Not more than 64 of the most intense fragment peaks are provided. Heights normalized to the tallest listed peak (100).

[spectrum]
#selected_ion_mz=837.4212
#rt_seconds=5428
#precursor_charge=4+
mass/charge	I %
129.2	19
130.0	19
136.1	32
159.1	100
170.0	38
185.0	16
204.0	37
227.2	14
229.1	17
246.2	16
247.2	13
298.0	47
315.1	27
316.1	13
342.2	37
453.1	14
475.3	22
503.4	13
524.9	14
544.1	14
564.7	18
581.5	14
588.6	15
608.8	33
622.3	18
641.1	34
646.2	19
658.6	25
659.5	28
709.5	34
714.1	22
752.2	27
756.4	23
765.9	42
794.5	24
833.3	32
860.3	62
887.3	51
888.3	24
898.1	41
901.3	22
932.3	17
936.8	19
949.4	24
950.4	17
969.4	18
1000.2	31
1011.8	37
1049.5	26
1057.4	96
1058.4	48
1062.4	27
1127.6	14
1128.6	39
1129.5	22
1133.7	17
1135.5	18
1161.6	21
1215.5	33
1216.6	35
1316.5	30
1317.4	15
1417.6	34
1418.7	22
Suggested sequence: WQNNLLPSRQFGYIVLTTSAGIMDHEEAR 0.99
PTMs: none | Precursor error: -0.2 ppm | Explained intensity: 52% | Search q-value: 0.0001 | Neutral mass: 3345.656 Da | Order not fixed by the main ion series: W1-Q2, N3-L5, P7-I14, G21-I22, H25-E27, A28-R29
Assignments:
* 159.1 = imm. W
* 1057.4 = y9
* 860.3 = y23³⁺
* 887.3 = y7
* 1058.4 = y9 13C
* 765.9 = y14²⁺
* 898.1 = y24³⁺
* 1128.6 = y10
* 1011.8 = y27³⁺
* 709.5 = y13²⁺
* 641.1 = y5
* 1417.6 = y13
* 1215.5 = y11
* 136.1 = imm. Y
* 833.3 = precursor-H2O⁴⁺
* 1316.5 = y12
* 315.1 = b2
* 888.3 = y7 13C
* 756.4 = y6
* 1418.7 = y13 13C
* 1129.5 = y10 13C
* 564.7 = y10²⁺
* 229.1 = y2-NH3
* 246.2 = y2
* 1317.4 = y12 13C
* 544.1 = y15³⁺

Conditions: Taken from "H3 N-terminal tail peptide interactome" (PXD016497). The sample was prepared from Xenopus laevis. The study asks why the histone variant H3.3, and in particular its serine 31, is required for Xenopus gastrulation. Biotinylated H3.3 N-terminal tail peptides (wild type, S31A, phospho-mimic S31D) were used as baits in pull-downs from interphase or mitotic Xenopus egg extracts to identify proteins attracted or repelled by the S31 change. Recorded for this sample: material: egg extract; extract: biotinylated H3.3 N-terminal tail peptide pull-down, streptavidin beads. Proteolysis was carried out with trypsin. Setup: Orbitrap Fusion, HCD. MS2 resolution: low (0.5 m/z tolerance).